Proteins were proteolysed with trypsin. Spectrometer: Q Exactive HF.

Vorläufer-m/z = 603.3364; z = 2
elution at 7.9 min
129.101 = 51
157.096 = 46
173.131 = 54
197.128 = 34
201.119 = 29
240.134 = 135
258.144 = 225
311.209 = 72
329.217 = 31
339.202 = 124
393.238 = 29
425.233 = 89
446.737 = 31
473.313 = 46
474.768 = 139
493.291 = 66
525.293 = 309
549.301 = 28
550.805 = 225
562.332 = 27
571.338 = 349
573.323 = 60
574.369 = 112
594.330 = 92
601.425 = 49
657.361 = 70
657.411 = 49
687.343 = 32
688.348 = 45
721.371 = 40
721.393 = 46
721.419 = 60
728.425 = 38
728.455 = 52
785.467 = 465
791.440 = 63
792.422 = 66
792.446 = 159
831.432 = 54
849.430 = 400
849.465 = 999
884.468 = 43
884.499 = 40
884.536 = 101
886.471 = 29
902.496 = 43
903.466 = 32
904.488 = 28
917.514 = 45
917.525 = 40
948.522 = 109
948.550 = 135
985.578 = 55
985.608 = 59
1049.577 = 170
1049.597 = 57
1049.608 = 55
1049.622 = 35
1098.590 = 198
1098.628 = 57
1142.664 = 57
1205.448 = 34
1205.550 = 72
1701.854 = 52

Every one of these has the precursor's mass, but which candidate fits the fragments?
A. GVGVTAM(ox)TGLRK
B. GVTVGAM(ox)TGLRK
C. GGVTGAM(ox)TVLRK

B, peptide GVTVGAM(ox)TGLRK.

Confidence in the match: 99%
Peaks accounted for: 129.101 = a2; 157.096 = b2; 240.134 = b3-H2O; 258.144 = b3; 339.202 = b4-H2O; 393.238 = y8-CH4SO++; 425.233 = y8++; 473.313 = y4; 474.768 = y9++; 493.291 = y10-CH4SO++; 525.293 = y10++; 571.338 = prec-CH4SO++; 574.369 = y5; 594.330 = prec-H2O++; 721.393 = y6; 785.467 = y8-CH4SO; 792.446 = y7; 849.465 = y8; 884.536 = y9-CH4SO; 903.466 = b10; 948.522 = y9; 985.578 = y10-CH4SO; 1049.577 = y10